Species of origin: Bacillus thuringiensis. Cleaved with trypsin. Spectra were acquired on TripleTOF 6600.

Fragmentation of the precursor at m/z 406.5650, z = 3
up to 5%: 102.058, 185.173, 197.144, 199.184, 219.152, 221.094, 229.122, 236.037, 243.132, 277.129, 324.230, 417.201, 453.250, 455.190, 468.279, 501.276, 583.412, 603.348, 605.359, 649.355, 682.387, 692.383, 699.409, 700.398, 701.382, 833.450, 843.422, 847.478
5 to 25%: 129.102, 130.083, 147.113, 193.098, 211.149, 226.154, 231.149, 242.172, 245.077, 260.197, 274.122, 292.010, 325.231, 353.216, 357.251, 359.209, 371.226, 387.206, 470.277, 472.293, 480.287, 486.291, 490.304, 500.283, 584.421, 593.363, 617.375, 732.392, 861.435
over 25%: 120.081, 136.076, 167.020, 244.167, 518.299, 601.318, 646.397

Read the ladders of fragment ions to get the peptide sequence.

Charge 3+ and m/z 406.5650 put the neutral mass of the precursor at 1216.673 Da.

y series, reading in from the C-terminus, initial value water plus a proton (19.018):
y1 147.113: +128.095 = K
y2 244.167: +97.054 = P
y3 357.251: +113.084 = L/I
y4 486.291: +129.040 = E
y5 601.318: +115.027 = D
y6 700.398: +99.080 = V
MH+ exceeds the last y ion by 517.28, corresponding to a stretch of undetermined residues

From the N-terminus, the b series, with one proton (1.007) as its origin:
b ion 371.226: +370.219 = a stretch of undetermined residues
b ion 518.299: +147.073 = F
b ion 617.375: +99.076 = V
b ion 732.392: +115.017 = D
b ion 861.435: +129.043 = E
From the end of the b ladder to the whole peptide (MH+, less water): 338.23 = a stretch of undetermined residues

Partial sequence: <gap 370.219>FVDELPK. Mass does not tell L from I, so L stands for either.

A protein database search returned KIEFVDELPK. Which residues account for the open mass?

- KIE: calculated 370.222, observed 370.219
The whole peptide comes to 1216.670 Da, against 1216.673 measured.

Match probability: 0.99
Interpreted peaks: b4 (518.299) | y5 (601.318) | y2 (244.167) | immonium F (120.081) | y1-H2O (129.102) | y4 (486.291) | y3 (357.251) | a4 (490.304) | b4-H2O (500.283) | b3 (371.226) | y1 (147.113) | b6 (732.392) | y2-H2O (226.154) | internal DE (245.077) | b5 (617.375) | b3-H2O (353.216) | b7 (861.435) | y6 (700.398) | b4-NH3 (501.276) | y4-H2O (468.279) | y6-H2O (682.387) | b7-H2O (843.422)